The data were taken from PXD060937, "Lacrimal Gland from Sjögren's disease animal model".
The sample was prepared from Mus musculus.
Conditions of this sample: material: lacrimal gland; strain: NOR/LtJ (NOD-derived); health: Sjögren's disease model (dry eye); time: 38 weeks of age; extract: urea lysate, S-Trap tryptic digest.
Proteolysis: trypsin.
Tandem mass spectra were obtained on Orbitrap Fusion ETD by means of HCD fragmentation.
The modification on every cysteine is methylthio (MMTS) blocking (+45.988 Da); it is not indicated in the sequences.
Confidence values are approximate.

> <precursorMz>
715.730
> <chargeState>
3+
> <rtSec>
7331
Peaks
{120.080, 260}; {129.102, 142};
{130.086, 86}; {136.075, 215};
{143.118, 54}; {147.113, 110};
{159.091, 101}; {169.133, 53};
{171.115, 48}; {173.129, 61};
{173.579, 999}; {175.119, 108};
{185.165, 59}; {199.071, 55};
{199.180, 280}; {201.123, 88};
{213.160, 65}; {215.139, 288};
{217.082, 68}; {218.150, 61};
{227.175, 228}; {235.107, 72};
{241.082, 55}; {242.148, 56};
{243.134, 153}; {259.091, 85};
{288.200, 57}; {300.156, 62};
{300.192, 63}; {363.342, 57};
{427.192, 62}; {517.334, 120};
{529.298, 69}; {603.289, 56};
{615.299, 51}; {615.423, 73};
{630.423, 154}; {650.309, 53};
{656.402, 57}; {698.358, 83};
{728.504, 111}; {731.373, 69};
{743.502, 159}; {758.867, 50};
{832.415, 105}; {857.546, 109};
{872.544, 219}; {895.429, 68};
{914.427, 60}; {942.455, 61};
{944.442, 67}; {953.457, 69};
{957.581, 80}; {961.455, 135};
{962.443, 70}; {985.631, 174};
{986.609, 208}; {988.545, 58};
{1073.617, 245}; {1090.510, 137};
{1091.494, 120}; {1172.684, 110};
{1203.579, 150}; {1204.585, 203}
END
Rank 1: EIAGTLMESEVLEILSVLAK
Certainty: strong
Mods: none
Molecular formula: C95H165N21O32S
Protein: Protein unc-45 homolog A (Unc45a, Q99KD5)
Position in protein: 895-914
Organism: Mus musculus
Neutral mass: 2144.168 Da
Stretches of unproven order: E1-I2, A3-V11, S16-L18
Ion assignments:
147.113  y(1)
218.150  y(2)
517.334  y(5)
630.423  y(6)
743.502  y(7)
872.544  y(8)
985.631  y(9)
243.134  b(2)
129.102  y(1)-H2O
130.086  y(1)-NH3
201.123  y(2)-NH3
698.358  b(7)-H2O
914.427  b(9)-H2O
215.139  a(2)
242.148  int IAG
300.192  int LSV